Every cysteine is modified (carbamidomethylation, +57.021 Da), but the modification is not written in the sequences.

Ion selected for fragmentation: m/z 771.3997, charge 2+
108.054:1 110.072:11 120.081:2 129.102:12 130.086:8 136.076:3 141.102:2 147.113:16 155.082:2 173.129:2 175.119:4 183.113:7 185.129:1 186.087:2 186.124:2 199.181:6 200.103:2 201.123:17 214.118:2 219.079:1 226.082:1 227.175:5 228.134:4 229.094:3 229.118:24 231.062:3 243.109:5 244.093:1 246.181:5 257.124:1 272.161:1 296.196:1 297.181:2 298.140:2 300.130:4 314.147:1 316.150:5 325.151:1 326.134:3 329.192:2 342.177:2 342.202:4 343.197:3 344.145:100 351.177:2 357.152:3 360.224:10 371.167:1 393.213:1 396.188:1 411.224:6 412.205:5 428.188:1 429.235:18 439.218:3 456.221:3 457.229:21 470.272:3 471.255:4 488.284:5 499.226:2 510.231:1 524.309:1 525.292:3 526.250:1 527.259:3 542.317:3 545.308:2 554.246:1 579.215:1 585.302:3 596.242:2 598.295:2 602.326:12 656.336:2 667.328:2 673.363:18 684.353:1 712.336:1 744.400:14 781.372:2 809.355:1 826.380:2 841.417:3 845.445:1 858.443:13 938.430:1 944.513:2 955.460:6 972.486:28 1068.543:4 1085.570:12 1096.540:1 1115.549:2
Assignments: y1-H2O (129.102), y1-NH3 (130.086), y1 (147.113), int NA (186.087), int NV-CO (186.124), int LL-CO (199.181), a2 (201.123), int NV (214.118), int LL (227.175), int LN (228.134), int NN (229.094), b2 (229.118), int DD (231.062), int NQ (243.109), y2 (246.181), int NAA (257.124), int NNA (300.130), int ANQ (314.147), a3 (316.150), b3-H2O (326.134), int LNN (342.177), int DLL (342.202), y3-NH3 (343.197), b3 (344.145), int NQN (357.152), y3 (360.224), int NNAA (371.167), int ANQN (428.188), a4 (429.235), b4-H2O (439.218), int NQNV (456.221), b4 (457.229), y4-H2O (470.272), y4-NH3 (471.255), y4 (488.284), y5-NH3 (585.302), y5 (602.326), y6-NH3 (656.336), b6-NH3 (667.328), y6 (673.363), b6 (684.353), y7 (744.400), b7-NH3 (781.372), y8-NH3 (841.417), y8 (858.443), y9-NH3 (955.460), y9 (972.486), y10-NH3 (1068.543), y10 (1085.570)
Likeliest peptide: IDDLLNNAANQNVK
Reliability: 0.99
Modified residues: none | Elemental formula: C64H108N20O24 | Theoretical neutral mass: 1540.7845 Da | Precursor error: +0.2 ppm | Intensity explained: 81% | Species: Aliivibrio salmonicida | Residues whose order the peaks leave open: I1-D2

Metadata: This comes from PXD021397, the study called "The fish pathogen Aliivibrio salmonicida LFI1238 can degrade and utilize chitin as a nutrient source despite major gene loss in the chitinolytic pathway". Biological source: Aliivibrio salmonicida LFI1238. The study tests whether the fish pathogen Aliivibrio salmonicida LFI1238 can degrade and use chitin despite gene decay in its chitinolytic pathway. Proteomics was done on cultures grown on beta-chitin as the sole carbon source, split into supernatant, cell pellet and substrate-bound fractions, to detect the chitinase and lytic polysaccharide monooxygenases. Recorded for this sample: strain: LFI1238; medium: minimal medium with 1% beta-chitin as sole carbon source; time: mid-exponential phase. Digestion protease: trypsin. MS2 spectra: HCD, acquired on Q Exactive.